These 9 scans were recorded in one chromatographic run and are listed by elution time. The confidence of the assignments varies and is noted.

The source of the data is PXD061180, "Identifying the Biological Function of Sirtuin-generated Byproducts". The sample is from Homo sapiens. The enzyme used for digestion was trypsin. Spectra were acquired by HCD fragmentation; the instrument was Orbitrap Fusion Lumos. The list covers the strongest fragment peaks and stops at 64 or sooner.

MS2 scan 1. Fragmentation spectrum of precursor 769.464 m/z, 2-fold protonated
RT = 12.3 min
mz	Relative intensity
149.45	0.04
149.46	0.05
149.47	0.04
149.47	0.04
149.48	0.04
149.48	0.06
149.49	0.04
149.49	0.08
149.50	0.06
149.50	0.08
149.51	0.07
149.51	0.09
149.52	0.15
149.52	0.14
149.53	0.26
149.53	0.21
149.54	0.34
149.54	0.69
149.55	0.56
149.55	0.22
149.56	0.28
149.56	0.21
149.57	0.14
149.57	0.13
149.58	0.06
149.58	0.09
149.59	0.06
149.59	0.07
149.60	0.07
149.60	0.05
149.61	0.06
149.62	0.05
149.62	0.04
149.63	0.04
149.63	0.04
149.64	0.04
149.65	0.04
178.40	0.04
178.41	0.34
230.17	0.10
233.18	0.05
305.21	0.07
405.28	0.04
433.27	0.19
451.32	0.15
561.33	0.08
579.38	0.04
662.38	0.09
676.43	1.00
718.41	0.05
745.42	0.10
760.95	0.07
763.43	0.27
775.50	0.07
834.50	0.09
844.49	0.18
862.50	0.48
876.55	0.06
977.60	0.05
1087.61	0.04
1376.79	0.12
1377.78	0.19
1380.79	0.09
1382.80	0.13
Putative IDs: {"(tmtpro)-QQTTVPQK(tmtpro)": "high"}
Molecular formula: C55[13C]14H118N14[15N]4O20
Explained intensity: 34%
Fragment annotation: 305.21 is tag ion, 405.28 is a1, 433.27 is b1, 451.32 is y1, 561.33 is b2, 579.38 is y2, 662.38 is b3, 676.43 is y3, 745.42 is b4-H2O, 760.95 is parent-NH3++, 763.43 is b4, 775.50 is y4, 834.50 is a5, 844.49 is b5-H2O, 862.50 is b5, 876.55 is y5, 977.60 is y6, 1087.61 is b7

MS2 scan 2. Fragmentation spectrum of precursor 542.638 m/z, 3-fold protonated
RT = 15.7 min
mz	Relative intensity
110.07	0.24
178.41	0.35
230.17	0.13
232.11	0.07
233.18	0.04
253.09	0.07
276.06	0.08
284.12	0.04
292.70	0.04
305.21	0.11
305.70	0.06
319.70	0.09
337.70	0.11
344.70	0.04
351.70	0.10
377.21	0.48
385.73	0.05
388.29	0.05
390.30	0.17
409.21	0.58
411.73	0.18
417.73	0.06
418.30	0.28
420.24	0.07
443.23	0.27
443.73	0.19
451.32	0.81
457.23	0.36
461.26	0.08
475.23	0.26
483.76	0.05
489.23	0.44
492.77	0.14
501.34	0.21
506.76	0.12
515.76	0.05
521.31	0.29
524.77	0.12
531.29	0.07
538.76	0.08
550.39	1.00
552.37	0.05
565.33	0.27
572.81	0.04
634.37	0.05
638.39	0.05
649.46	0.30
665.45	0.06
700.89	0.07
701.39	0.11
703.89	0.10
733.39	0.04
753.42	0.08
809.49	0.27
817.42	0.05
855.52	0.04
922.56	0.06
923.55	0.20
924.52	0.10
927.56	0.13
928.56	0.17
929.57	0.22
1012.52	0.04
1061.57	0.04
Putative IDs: {"(tmtpro)-IM(ox)HDC(cam)VVK(tmtpro)": "high"}
Molecular formula: C58[13C]14H122N14[15N]4O19S2
Explained intensity: 54%
Fragment annotation: 110.07 is immonium H, 253.09 is internal-HD, 276.06 is internal-DC(cam), 305.21 is tag ion, 351.70 is b3++, 390.30 is a1, 409.21 is b4++, 418.30 is b1, 451.32 is y1, 489.23 is b5++, 501.34 is b2-CH4SO, 521.31 is parent-CH4SO+++, 531.29 is y6++, 538.76 is b6++, 550.39 is y2, 565.33 is b2, 638.39 is b3-CH4SO, 649.46 is y3, 753.42 is b4-CH4SO, 809.49 is y4, 817.42 is b4, 924.52 is y5, 1012.52 is b6-CH4SO, 1061.57 is y6

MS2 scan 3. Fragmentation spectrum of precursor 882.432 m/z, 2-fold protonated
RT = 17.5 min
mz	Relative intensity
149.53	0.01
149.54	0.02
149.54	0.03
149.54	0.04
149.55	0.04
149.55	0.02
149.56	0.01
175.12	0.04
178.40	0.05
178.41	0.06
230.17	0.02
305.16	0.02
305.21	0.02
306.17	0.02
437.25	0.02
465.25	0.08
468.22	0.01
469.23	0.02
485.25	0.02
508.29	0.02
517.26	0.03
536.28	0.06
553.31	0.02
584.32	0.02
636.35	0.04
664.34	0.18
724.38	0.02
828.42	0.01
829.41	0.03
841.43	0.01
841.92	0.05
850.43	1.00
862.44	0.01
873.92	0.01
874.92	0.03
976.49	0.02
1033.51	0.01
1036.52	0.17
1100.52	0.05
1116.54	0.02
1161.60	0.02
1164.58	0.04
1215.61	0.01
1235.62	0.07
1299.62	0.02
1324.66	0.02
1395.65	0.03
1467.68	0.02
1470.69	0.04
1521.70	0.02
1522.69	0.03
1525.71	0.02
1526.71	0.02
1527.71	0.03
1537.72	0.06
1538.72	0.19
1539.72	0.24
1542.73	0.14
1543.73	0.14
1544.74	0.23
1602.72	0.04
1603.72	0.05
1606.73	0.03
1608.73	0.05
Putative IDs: {"(tmtpro)-C(cam)AQPTNGM(ox)VYFR": "high"}
Molecular formula: C70[13C]7H119N19[15N]2O22S2
Explained intensity: 50%
Fragment annotation: 175.12 is y1, 305.16 is y2-NH3, 305.21 is tag ion, 437.25 is a1, 465.25 is b1, 468.22 is y3-NH3, 485.25 is y3, 508.29 is a2, 536.28 is b2, 584.32 is y4, 636.35 is a3, 664.34 is b3, 724.38 is y6-CH4SO, 850.43 is parent-CH4SO++, 862.44 is b5, 873.92 is parent-NH3++, 976.49 is b6, 1033.51 is b7, 1036.52 is y9-CH4SO, 1100.52 is y9, 1116.54 is b8-CH4SO, 1164.58 is y10-CH4SO, 1215.61 is b9-CH4SO, 1235.62 is y11-CH4SO, 1299.62 is y11

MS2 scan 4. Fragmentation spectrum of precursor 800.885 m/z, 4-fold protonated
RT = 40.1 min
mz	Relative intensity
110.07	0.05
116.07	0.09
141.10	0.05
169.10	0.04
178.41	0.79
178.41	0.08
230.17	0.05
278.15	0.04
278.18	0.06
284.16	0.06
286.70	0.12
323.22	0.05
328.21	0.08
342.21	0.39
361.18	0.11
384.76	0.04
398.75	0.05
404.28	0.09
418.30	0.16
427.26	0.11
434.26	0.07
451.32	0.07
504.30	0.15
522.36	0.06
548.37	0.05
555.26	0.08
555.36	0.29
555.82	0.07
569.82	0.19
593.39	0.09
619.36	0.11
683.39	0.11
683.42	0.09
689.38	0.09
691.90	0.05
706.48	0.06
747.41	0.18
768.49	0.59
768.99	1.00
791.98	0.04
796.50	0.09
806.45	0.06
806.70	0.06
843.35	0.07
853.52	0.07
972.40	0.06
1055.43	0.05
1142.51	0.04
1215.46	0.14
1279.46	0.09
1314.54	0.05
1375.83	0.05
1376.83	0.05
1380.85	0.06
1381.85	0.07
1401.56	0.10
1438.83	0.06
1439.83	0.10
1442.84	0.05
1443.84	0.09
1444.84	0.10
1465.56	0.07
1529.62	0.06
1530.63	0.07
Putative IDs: {"(tmtpro)-IHQIGPGMVQQIQSVC(cam)M(ox)EC(cam)QGHGER at M+1": "high"}
Molecular formula: C125[13C]7H216N40[15N]2O42S4
Explained intensity: 40%
Fragment annotation: 110.07 is immonium H, 278.18 is b2++, 342.21 is b3++, 361.18 is y3, 398.75 is b4++, 418.30 is b1, 427.26 is b5++, 504.30 is b7++, 555.26 is y5, 555.36 is b2, 569.82 is b8++, 619.36 is b9++, 683.39 is b10++, 683.42 is b3, 747.41 is b11++, 796.50 is b4, 843.35 is y7, 853.52 is b5, 972.40 is y8, 1055.43 is y9-CH4SO, 1215.46 is y10-CH4SO, 1279.46 is y10, 1314.54 is y11-CH4SO, 1401.56 is y12-CH4SO, 1465.56 is y12, 1529.62 is y13-CH4SO, 1530.63 is y13-CH4SO isotope

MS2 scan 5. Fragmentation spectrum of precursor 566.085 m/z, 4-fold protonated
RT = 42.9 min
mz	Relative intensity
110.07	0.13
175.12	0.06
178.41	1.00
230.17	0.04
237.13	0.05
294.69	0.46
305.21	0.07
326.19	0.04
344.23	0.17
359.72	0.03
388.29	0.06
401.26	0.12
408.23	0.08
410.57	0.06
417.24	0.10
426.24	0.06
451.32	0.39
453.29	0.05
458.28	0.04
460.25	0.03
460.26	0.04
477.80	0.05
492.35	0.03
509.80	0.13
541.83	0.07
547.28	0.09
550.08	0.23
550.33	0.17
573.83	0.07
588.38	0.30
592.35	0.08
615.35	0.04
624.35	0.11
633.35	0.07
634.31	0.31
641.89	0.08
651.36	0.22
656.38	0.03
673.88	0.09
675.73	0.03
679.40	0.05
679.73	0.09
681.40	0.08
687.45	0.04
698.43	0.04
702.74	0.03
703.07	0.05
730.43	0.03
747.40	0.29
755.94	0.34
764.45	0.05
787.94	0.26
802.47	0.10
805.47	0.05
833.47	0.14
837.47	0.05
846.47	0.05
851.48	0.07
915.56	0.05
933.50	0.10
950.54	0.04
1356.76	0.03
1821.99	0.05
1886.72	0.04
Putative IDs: {"(tmtpro)-STGTISVISSGLDREK(tmtpro) at M+3": "low"}
Fragment annotation: 305.21 is tag ion, 417.24 is y4-H2O++, 426.24 is y4++, 451.32 is y1, 633.35 is b4-H2O, 651.36 is b4, 764.45 is b5, 833.47 is b6-H2O, 851.48 is b6, 950.54 is b7

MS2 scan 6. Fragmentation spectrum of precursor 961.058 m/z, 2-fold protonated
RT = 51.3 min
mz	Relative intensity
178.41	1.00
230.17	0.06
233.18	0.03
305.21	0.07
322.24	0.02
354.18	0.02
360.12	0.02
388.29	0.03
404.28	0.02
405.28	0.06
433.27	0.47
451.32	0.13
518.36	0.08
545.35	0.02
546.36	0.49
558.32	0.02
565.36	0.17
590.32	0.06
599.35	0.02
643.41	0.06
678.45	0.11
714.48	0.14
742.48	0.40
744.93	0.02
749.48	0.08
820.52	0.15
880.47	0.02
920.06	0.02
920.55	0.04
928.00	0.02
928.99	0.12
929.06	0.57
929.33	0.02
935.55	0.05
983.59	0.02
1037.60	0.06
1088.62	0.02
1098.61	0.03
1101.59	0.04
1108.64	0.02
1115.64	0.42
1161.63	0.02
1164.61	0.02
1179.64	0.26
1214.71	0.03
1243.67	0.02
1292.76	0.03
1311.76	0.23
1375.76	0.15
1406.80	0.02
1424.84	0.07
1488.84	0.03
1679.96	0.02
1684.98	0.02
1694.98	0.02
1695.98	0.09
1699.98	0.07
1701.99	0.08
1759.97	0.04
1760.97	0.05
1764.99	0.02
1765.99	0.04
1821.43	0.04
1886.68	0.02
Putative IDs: {"(tmtpro)-QLPVPM(ox)DAALNK(tmtpro)": "high"}
Molecular formula: C73[13C]14H147N17[15N]4O24S
Explained intensity: 69%
Fragment annotation: 305.21 is tag ion, 360.12 is internal-PM(ox)D, 405.28 is a1, 433.27 is b1, 451.32 is y1, 518.36 is a2, 546.36 is b2, 558.32 is y8-CH4SO++, 565.36 is y2, 590.32 is y8++, 643.41 is b3, 678.45 is y3, 714.48 is a4, 742.48 is b4, 744.93 is y11++, 749.48 is y4, 820.52 is y5, 929.06 is parent-CH4SO++, 935.55 is y6, 1037.60 is b7-CH4SO, 1101.59 is b7, 1108.64 is b8-CH4SO, 1115.64 is y8-CH4SO, 1161.63 is y8-H2O, 1179.64 is y8, 1214.71 is y9-CH4SO, 1243.67 is b9, 1292.76 is b10-CH4SO, 1311.76 is y10-CH4SO, 1375.76 is y10, 1406.80 is b11-CH4SO, 1424.84 is y11-CH4SO, 1488.84 is y11

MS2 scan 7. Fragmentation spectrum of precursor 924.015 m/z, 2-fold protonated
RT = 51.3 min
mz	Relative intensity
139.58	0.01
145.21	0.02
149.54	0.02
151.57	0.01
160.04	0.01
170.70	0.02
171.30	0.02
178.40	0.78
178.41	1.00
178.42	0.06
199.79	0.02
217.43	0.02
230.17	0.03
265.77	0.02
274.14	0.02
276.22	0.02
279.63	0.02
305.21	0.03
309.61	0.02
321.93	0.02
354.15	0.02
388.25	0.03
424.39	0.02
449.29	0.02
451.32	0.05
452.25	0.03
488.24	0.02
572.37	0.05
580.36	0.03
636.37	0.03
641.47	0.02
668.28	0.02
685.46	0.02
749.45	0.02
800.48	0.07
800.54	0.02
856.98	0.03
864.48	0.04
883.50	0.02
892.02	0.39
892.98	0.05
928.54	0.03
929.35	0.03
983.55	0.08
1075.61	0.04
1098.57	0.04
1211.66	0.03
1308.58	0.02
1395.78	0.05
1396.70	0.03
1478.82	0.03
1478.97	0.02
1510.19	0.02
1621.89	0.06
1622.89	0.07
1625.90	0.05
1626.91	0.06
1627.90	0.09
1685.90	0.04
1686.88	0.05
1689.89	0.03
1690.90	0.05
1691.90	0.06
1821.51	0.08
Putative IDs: {"(tmtpro)-M(ox)LALDQFQEK(tmtpro)": "medium"}
Fragment annotation: 305.21 is tag ion, 451.32 is y1, 452.25 is b1, 572.37 is b3-CH4SO, 580.36 is y2, 636.37 is b3, 685.46 is b4-CH4SO, 749.45 is b4, 800.48 is b5-CH4SO, 864.48 is b5, 892.02 is parent-CH4SO++, 928.54 is b6-CH4SO, 983.55 is y5, 1075.61 is b7-CH4SO, 1098.57 is y6, 1211.66 is y7, 1395.78 is y9, 1396.70 is b9

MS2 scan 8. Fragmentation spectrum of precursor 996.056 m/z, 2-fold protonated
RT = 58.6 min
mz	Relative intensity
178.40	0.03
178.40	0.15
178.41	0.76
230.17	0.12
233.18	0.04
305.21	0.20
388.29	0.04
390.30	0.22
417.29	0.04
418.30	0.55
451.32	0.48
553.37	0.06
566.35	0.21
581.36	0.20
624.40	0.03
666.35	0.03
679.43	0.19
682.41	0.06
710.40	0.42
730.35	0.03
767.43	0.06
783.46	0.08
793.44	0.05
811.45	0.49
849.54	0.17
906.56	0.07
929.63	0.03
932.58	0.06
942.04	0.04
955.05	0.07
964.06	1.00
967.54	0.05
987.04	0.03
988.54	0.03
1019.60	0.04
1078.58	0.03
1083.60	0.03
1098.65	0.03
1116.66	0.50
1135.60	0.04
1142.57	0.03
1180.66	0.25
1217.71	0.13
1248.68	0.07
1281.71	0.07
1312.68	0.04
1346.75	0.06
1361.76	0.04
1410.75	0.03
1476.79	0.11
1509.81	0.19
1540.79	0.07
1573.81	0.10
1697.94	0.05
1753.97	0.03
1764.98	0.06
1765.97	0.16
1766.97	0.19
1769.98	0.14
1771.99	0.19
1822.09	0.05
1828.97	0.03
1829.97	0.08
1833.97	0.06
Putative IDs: {"(tmtpro)-IYETPSM(ox)GLLDK(tmtpro)": "high"}
Molecular formula: C77[13C]14H149N15[15N]4O27S
Explained intensity: 70%
Fragment annotation: 305.21 is tag ion, 390.30 is a1, 418.30 is b1, 451.32 is y1, 553.37 is a2, 566.35 is y2, 581.36 is b2, 679.43 is y3, 682.41 is a3, 710.40 is b3, 783.46 is a4, 793.44 is b4-H2O, 811.45 is b4, 849.54 is y5, 932.58 is y6-CH4SO, 964.06 is parent-CH4SO++, 987.04 is parent-H2O++, 1019.60 is y7-CH4SO, 1078.58 is b7-CH4SO, 1083.60 is y7, 1116.66 is y8-CH4SO, 1135.60 is b8-CH4SO, 1142.57 is b7, 1180.66 is y8, 1217.71 is y9-CH4SO, 1248.68 is b9-CH4SO, 1281.71 is y9, 1312.68 is b9, 1346.75 is y10-CH4SO, 1361.76 is b10-CH4SO, 1410.75 is y10, 1476.79 is b11-CH4SO, 1509.81 is y11-CH4SO, 1540.79 is b11, 1573.81 is y11

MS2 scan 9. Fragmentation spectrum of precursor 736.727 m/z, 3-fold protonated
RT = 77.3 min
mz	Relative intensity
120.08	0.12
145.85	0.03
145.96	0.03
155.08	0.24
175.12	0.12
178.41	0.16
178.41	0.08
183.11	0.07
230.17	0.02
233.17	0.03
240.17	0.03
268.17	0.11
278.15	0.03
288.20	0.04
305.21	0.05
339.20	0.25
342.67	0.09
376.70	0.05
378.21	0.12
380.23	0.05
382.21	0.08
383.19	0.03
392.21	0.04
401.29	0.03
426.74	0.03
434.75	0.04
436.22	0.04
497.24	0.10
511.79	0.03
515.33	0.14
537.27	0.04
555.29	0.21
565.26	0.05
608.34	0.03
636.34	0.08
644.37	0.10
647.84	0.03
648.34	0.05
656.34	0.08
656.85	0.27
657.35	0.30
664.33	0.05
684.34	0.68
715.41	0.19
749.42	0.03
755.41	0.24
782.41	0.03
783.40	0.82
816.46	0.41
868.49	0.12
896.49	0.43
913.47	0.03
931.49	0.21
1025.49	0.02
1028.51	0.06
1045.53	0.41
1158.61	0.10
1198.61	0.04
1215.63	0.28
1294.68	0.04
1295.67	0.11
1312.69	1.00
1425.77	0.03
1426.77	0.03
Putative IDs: {"(tmtpro)-FCEVIPGLNDTAENLLR": "high"}
Molecular formula: C91[13C]7H159N23[15N]2O30S
Explained intensity: 82%
Fragment annotation: 120.08 is immonium F, 155.08 is internal-PG, 175.12 is y1, 268.17 is internal-IPG, 288.20 is y2, 305.21 is tag ion, 382.21 is internal-PGLN, 401.29 is y3, 497.24 is internal-PGLND, 515.33 is y4, 555.29 is b2, 644.37 is y5, 647.84 is y12-H2O++, 648.34 is y12-NH3++, 656.34 is a3, 656.85 is y12++, 657.35 is y12++ isotope, 684.34 is b3, 715.41 is y6, 755.41 is a4, 783.40 is b4, 816.46 is y7, 868.49 is a5, 896.49 is b5, 913.47 is y8-H2O, 931.49 is y8, 1028.51 is y9-NH3, 1045.53 is y9, 1158.61 is y10, 1198.61 is y11-NH3, 1215.63 is y11, 1294.68 is y12-H2O, 1295.67 is y12-NH3, 1312.69 is y12, 1425.77 is y13, 1426.77 is y13 isotope